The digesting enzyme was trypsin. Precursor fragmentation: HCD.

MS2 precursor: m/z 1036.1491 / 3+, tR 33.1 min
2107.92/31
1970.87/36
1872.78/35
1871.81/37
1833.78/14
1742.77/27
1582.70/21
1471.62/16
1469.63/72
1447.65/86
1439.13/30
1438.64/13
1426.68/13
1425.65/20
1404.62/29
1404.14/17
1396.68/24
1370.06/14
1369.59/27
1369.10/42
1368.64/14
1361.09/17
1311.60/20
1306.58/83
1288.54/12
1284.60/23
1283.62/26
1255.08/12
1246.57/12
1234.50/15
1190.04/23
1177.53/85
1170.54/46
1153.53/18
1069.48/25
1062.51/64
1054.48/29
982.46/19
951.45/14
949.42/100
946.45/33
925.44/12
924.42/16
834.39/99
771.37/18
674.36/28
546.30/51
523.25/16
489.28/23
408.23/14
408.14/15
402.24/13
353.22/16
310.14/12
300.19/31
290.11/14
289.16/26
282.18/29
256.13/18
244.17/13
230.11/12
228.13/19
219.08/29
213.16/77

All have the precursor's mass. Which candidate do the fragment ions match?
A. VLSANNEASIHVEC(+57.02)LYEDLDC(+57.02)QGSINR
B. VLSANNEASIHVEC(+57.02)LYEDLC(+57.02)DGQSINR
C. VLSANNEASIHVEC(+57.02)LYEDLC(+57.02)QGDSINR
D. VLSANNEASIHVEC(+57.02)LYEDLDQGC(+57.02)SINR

A

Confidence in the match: almost certain
Explained peaks: 213.16 -> b2, 228.13 -> internal-IN, 282.18 -> b3-H2O, 289.16 -> y2, 300.19 -> b3, 353.22 -> b4-H2O, 402.24 -> y3, 408.14 -> internal-YED, 489.28 -> y4, 546.30 -> y5, 674.36 -> y6, 834.39 -> y7, 949.42 -> y8, 1054.48 -> y17 2+, 1062.51 -> y9, 1177.53 -> y10, 1190.04 -> y20 2+, 1288.54 -> y11-H2O, 1306.58 -> y11, 1311.60 -> y22 2+, 1404.14 -> y24 2+, 1438.64 -> y25-H2O 2+, 1439.13 -> y25-NH3 2+, 1447.65 -> y25 2+, 1469.63 -> y12, 1582.70 -> y13, 1742.77 -> y14, 1871.81 -> y15, 1970.87 -> y16, 2107.92 -> y17